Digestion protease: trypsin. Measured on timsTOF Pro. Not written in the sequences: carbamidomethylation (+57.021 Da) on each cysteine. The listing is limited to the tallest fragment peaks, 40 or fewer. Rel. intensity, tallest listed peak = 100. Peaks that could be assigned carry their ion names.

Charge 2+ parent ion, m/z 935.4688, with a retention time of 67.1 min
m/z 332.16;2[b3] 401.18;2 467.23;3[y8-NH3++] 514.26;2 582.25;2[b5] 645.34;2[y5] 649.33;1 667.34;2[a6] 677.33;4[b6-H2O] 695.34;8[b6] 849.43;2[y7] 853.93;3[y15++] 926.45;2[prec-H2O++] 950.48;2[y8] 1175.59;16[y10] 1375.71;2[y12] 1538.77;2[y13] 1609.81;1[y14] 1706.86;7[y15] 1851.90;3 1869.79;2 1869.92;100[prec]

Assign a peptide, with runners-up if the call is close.
YPAYSLPQTGFGYLHR - high, 99%

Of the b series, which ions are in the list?
b3, b5 and b6.

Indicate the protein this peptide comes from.
Extracellular matrix protein 1b (A0A8C7LMD5, Oncorhynchus mykiss), residues 162 to 177; it is shared, with other genes numbering 1.

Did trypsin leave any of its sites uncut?
No.